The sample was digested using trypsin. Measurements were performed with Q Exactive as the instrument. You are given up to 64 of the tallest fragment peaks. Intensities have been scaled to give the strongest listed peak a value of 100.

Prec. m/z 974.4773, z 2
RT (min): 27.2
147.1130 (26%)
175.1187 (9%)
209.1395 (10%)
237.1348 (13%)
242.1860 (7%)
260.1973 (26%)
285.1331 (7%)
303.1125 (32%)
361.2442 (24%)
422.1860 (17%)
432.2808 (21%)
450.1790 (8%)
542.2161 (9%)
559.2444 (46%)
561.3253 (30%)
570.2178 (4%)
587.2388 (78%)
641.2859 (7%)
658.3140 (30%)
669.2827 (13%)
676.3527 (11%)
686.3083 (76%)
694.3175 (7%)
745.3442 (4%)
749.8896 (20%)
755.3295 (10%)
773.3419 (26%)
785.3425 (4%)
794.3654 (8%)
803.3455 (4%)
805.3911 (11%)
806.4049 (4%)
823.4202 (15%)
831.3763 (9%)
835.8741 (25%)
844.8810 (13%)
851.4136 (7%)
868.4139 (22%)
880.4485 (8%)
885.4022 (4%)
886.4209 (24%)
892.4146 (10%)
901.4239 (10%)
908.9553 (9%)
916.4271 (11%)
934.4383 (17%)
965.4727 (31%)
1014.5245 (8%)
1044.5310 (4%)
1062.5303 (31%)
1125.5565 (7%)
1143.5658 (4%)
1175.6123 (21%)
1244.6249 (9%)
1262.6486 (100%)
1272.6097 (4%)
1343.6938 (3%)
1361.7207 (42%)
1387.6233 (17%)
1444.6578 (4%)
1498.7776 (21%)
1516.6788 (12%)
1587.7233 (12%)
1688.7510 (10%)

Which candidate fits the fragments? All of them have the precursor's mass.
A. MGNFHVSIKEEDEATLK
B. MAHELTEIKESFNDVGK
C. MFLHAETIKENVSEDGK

Option A, MGNFHVSIKEEDEATLK.

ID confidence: 99%
Peak identities: 147.11 y1; 260.20 y2; 361.24 y3; 432.28 y4; 561.33 y5; 676.35 y6; 805.39 y7; 934.44 y8; 1062.53 y9; 1175.61 y10; 1262.65 y11; 1361.72 y12; 1498.78 y13; 749.89 y13(2+); 823.42 y14(2+); 880.45 y15(2+); 908.96 y16(2+); 303.11 b3; 450.18 b4; 587.24 b5; 686.31 b6; 773.34 b7; 886.42 b8; 1014.52 b9; 1143.57 b10; 1272.61 b11; 1387.62 b12; 694.32 b12(2+); 1516.68 b13; 1587.72 b14; 794.37 b14(2+); 1688.75 b15; 844.88 b15(2+); 901.42 b16(2+); 242.19 y2-H2O; 916.43 y8-H2O; 1044.53 y9-H2O; 1244.62 y11-H2O; 1343.69 y12-H2O; 570.22 b5-NH3; 669.28 b6-NH3; 755.33 b7-H2O; 868.41 b8-H2O; 1125.56 b10-H2O; 785.34 b14-H2O(2+); 835.87 b15-H2O(2+); 892.41 b16-H2O(2+); 422.19 a4; 559.24 a5; 658.31 a6; 745.34 a7; 965.47 p-H2O(2+); 209.14 internal HV-CO; 237.13 internal HV; 285.13 internal FH